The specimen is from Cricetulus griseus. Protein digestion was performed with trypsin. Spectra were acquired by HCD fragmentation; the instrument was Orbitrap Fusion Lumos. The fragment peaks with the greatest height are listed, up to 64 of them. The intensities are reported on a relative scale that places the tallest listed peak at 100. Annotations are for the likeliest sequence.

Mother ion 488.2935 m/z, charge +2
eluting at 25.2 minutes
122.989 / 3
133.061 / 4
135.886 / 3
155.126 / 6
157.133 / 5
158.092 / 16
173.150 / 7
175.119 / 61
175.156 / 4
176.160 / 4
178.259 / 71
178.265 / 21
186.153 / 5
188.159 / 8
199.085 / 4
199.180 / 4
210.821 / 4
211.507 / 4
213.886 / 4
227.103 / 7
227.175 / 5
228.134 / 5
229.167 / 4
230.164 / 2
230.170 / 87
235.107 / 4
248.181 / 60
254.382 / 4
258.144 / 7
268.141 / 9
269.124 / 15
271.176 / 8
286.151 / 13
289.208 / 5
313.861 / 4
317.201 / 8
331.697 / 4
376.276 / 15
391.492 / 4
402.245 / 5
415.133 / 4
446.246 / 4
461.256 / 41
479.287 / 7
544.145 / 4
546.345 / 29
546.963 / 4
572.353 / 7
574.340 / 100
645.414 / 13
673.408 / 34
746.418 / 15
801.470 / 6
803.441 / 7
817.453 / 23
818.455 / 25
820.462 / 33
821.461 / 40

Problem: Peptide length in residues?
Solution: 7 amino acid residues.

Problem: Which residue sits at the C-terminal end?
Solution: Arginine, i.e. R.

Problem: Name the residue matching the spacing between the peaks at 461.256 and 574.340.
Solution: Delta = 113.084; match: leucine or isoleucine (L/I) (residue mass 113.084).

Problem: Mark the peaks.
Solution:
  175.119 y1
  402.245 y3
  572.353 y5
  317.201 b1
  461.256 b3
  574.340 b4
  673.408 b5
  801.470 b6
  158.092 y1-NH3
  286.151 y2-NH3
  289.208 a1
  546.345 a4
  645.414 a5
  479.287 p-H2O^2+
  258.144 int. SGL
  230.170 whole tag

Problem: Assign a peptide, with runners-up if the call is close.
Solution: [TMT6plex]-SSGLVQR, probability 0.95

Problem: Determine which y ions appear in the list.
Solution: y1, y3 and y5.

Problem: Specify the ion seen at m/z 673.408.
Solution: The signal at m/z 673.408 corresponds to b5, namely the first 5 residues (SSGLV), charge 1+.